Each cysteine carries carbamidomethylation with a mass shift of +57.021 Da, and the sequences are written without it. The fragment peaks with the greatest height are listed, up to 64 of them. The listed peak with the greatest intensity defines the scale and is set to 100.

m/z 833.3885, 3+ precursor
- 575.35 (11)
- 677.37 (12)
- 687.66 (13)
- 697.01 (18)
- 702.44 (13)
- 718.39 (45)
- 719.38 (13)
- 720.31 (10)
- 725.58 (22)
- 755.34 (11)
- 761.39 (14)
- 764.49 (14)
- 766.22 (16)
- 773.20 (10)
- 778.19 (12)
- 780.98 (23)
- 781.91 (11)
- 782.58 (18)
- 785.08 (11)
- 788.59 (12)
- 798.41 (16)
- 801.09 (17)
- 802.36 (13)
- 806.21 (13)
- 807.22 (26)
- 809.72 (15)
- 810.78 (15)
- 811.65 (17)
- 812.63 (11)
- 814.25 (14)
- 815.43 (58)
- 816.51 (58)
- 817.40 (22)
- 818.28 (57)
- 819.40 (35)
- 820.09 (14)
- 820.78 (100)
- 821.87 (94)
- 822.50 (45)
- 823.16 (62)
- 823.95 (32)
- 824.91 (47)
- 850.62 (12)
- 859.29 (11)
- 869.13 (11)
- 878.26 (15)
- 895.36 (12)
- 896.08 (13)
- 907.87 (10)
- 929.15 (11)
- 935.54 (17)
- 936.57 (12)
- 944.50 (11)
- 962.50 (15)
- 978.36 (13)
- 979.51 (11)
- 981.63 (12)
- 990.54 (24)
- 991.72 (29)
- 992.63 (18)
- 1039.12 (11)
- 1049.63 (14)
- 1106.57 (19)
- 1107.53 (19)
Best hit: ASGIEGHVVQEGNNGGGGGGSTGLGSDK
Posterior probability: 90%
Other contenders: n/a
Modifications: none
Theoretical neutral mass: 2497.1429 Da
Mass error: +0.3 ppm
Cleavages seen: 7 of 27
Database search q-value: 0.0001
Protein match: Coiled-coil domain-containing protein 80 (Ccdc80, Q6QD51)
Stretches of unproven order: A1-V9, Q10-N14, T22-G23, L24-K28
What each peak is:
- 575.35 (11) = none
- 677.37 (12) = y7
- 687.66 (13) = none
- 697.01 (18) = none
- 702.44 (13) = none
- 718.39 (45) = none
- 719.38 (13) = none
- 720.31 (10) = none
- 725.58 (22) = b15++
- 755.34 (11) = none
- 761.39 (14) = none
- 764.49 (14) = y8
- 766.22 (16) = none
- 773.20 (10) = none
- 778.19 (12) = none
- 780.98 (23) = none
- 781.91 (11) = none
- 782.58 (18) = b17++
- 785.08 (11) = none
- 788.59 (12) = none
- 798.41 (16) = none
- 801.09 (17) = none
- 802.36 (13) = none
- 806.21 (13) = none
- 807.22 (26) = none
- 809.72 (15) = none
- 810.78 (15) = none
- 811.65 (17) = none
- 812.63 (11) = none
- 814.25 (14) = none
- 815.43 (58) = none
- 816.51 (58) = none
- 817.40 (22) = none
- 818.28 (57) = none
- 819.40 (35) = none
- 820.09 (14) = none
- 820.78 (100) = none
- 821.87 (94) = none
- 822.50 (45) = none
- 823.16 (62) = none
- 823.95 (32) = none
- 824.91 (47) = y19++
- 850.62 (12) = b9
- 859.29 (11) = none
- 869.13 (11) = none
- 878.26 (15) = none
- 895.36 (12) = none
- 896.08 (13) = none
- 907.87 (10) = none
- 929.15 (11) = none
- 935.54 (17) = y11
- 936.57 (12) = y11 13C
- 944.50 (11) = none
- 962.50 (15) = none
- 978.36 (13) = none
- 979.51 (11) = none
- 981.63 (12) = none
- 990.54 (24) = b23++
- 991.72 (29) = none
- 992.63 (18) = none
- 1039.12 (11) = none
- 1049.63 (14) = y13
- 1106.57 (19) = y14
- 1107.53 (19) = none

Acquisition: Organism of origin: Rattus norvegicus. Sample conditions: strain: A10 (ATCC CRL-1476); material: aortic vascular smooth muscle cells; medium: high glucose DMEM with 10% fetal bovine serum; treatment: anti-beta-catenin antibody pull-down; extract: immunoprecipitate eluate. The protease used was trypsin. Acquisition: CID on LTQ Orbitrap Elite. The fragment scans are low resolution (about ±0.5 m/z).